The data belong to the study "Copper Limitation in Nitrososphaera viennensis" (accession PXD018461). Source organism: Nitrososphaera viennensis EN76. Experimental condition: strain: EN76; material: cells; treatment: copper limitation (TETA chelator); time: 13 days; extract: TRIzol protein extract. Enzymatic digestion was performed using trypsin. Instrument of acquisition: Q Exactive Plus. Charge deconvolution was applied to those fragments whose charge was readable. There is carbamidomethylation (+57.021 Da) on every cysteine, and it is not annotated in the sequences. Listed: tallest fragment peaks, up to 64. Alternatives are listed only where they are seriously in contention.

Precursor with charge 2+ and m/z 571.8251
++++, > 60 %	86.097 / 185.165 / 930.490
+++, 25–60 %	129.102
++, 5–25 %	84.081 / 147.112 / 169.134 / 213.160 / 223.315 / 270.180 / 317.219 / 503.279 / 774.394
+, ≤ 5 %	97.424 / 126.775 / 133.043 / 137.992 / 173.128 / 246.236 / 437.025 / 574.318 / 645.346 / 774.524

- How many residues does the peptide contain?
  The peptide has 12 residues.

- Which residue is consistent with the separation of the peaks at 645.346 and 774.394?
  The gap amounts to 129.048; the matching residue is glutamate (E) at residue mass 129.043.

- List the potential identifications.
  LVGVEAAGEGIK, probability 0.99

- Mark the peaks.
  imm. K-17 at 84.081 | imm. L/I at 86.097 | y1-18 at 129.102 | y1 at 147.112 | a2 at 185.165 | b2 at 213.160 | b3 at 270.180 | y3 at 317.219 | y5 at 503.279 | y6 at 574.318 | y7 at 645.346 | y8 at 774.394 | y10 at 930.490